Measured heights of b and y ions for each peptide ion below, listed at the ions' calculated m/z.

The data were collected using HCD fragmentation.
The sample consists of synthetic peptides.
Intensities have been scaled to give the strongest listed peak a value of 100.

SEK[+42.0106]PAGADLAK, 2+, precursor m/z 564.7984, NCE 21
217.08 6 b2
331.23 1 y3
371.71 2 y8²⁺
387.19 50 b3
446.26 1 y4
456.76 50 y9²⁺
521.28 1 y10²⁺
555.28 2 b5
574.32 4 y6
645.36 3 y7
742.41 100 y8
912.51 8 y9

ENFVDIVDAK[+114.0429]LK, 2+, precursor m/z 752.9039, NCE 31
147.11 4 y1
244.09 42 b2
260.20 5 y2
391.16 38 b3
490.23 5 b4
502.33 9 y3
557.83 2 y9²⁺
573.37 17 y4
605.26 7 b5
631.36 3 y10²⁺
688.40 36 y5
718.34 3 b6
787.47 57 y6
900.55 28 y7
1015.58 100 y8
1114.65 35 y9
1261.72 11 y10

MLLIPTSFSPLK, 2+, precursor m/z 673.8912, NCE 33
147.11 2 y1
245.13 66 b2
357.25 15 y3
358.22 46 b3
438.74 9 y8²⁺
444.28 8 y4
471.30 2 b4
591.35 2 y5
678.38 5 y6
779.43 5 y7
876.48 100 y8
989.57 13 y9
1102.65 11 y10
1215.73 1 y11

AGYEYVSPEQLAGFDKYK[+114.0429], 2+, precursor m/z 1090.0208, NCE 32
292.13 27 b3
421.17 38 b4
552.31 26 y3
584.24 27 b5
667.34 23 y4
683.30 10 b6
705.36 8 y11²⁺
770.34 5 b7
814.41 15 y5
871.43 54 y6
942.47 53 y7
1055.55 26 y8
1183.61 10 y9
1312.65 11 y10
1409.71 100 y11
1496.74 86 y12
1595.81 15 y13
1758.87 8 y14

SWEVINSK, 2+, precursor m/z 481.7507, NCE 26
147.11 1 y1
234.14 5 y2
274.12 49 b2
348.19 13 y3
403.16 10 b3
438.23 5 y7²⁺
461.27 16 y4
502.23 2 b4
560.34 30 y5
689.38 100 y6
875.46 1 y7

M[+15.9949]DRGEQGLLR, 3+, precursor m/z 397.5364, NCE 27
144.61 1 y2²⁺
175.12 21 y1
201.15 3 y3²⁺
229.66 1 y4²⁺
288.20 59 y2
293.69 2 y5²⁺
303.12 8 b5²⁺
367.15 5 b6²⁺
395.66 3 b7²⁺
401.29 22 y3
419.17 1 b3
458.31 100 y4
464.77 8 y8²⁺
476.19 4 b4
522.28 24 y9²⁺
586.37 16 y5
605.23 34 b5
733.29 2 b6
772.43 2 y7
790.31 7 b7

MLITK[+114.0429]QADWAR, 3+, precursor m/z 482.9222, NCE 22
175.12 3 y1
245.13 36 b2
246.16 2 y2
358.22 6 b3
415.23 3 b6²⁺
432.24 10 y3
450.75 1 b7²⁺
459.26 3 b4
494.75 15 y7²⁺
545.28 45 y8²⁺
547.26 19 y4
601.82 100 y9²⁺
618.30 21 y5
658.36 37 y10²⁺
746.36 10 y6
988.50 2 y7
1089.54 3 y8

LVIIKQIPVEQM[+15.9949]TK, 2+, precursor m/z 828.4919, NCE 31
147.11 3 y1
213.16 64 b2
248.16 5 y2
326.24 77 b3
395.20 8 y3
439.33 15 b4
523.25 8 y4
567.42 4 b5
609.33 14 y10²⁺
652.30 10 y5
665.87 10 y11²⁺
695.48 29 b6
722.42 11 y12²⁺
751.37 3 y6
771.95 3 y13²⁺
808.57 26 b7
848.42 100 y7
961.50 25 y8
1004.69 1 b9
1089.56 26 y9
1133.73 3 b10
1217.66 23 y10
1330.74 9 y11
1443.82 3 y12

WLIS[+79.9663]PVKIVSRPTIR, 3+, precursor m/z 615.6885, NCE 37
175.12 31 y1
300.17 37 b2
414.76 7 y7²⁺
471.30 11 y8²⁺
486.30 17 y4
535.35 25 y9²⁺
584.88 15 y10²⁺
633.41 100 y11²⁺
716.91 6 y12²⁺
729.44 9 y6
941.59 8 y8
1069.68 6 y9